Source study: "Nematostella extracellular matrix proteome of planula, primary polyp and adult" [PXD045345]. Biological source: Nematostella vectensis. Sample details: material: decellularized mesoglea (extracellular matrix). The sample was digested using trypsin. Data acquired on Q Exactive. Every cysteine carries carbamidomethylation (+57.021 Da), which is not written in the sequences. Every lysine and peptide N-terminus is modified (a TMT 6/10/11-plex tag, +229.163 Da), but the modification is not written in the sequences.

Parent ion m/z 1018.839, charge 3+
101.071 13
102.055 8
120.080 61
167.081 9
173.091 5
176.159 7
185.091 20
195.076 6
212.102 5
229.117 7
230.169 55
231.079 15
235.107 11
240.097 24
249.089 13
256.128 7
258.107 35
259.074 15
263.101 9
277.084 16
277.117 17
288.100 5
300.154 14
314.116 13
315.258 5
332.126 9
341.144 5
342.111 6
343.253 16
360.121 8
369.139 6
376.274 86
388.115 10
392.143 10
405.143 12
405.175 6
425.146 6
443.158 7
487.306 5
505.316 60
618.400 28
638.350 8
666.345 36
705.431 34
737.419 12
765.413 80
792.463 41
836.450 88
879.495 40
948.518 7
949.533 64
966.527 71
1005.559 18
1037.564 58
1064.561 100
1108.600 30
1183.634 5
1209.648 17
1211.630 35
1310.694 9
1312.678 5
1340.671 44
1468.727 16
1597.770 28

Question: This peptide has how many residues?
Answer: Residues: 23.

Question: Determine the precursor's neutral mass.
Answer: With 1.00728 as the proton mass, (m/z − 1.00728) × 3 = 3053.495 Da.

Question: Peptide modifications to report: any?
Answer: Yes. Reportable: oxidation on M12.

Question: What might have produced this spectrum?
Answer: LCYVALDFEQEM[+15.9949]TTAASSSSLEK
Confidence: 99%
Runners-up: none

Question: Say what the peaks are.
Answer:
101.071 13 immonium Q
102.055 8 immonium E
120.080 61 immonium F
167.081 9 none
173.091 5 int TA
176.159 7 none
185.091 20 none
195.076 6 none
212.102 5 none
229.117 7 int LD
230.169 55 cleaved tag
231.079 15 int M[+15.9949]T-H2O
235.107 11 int DF-CO
240.097 24 int EQ-H2O
249.089 13 int M[+15.9949]T
256.128 7 none
258.107 35 int EQ
259.074 15 int EM[+15.9949]-H2O
263.101 9 int DF
277.084 16 int EM[+15.9949]
277.117 17 int FE
288.100 5 none
300.154 14 int ALD
314.116 13 none
315.258 5 a1
332.126 9 none
341.144 5 none
342.111 6 none
343.253 16 b1
360.121 8 none
369.139 6 none
376.274 86 y1
388.115 10 none
392.143 10 int DFE
405.143 12 int QEM[+15.9949]
405.175 6 int FEQ
425.146 6 none
443.158 7 none
487.306 5 y2-H2O
505.316 60 y2
618.400 28 y3
638.350 8 a3
666.345 36 b3
705.431 34 y4
737.419 12 a4
765.413 80 b4
792.463 41 y5
836.450 88 b5
879.495 40 y6
948.518 7 y7-H2O
949.533 64 b6
966.527 71 y7
1005.559 18 none
1037.564 58 y8
1064.561 100 b7
1108.600 30 y9
1183.634 5 a8
1209.648 17 y10
1211.630 35 b8
1310.694 9 y11
1312.678 5 a9
1340.671 44 b9
1468.727 16 b10
1597.770 28 b11

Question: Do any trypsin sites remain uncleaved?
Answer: Zero.

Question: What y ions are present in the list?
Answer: y1, y2, y3, y4, y5, y6, y7, y8, y9, y10 and y11.

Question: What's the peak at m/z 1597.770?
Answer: Identity of m/z 1597.770: b11 - the first 11 residues (LCYVALDFEQE), charge 1+.

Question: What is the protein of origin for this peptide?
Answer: Uncharacterized protein (NEMVEDRAFT_v1g188243, A7SCN8), residues 217 to 239.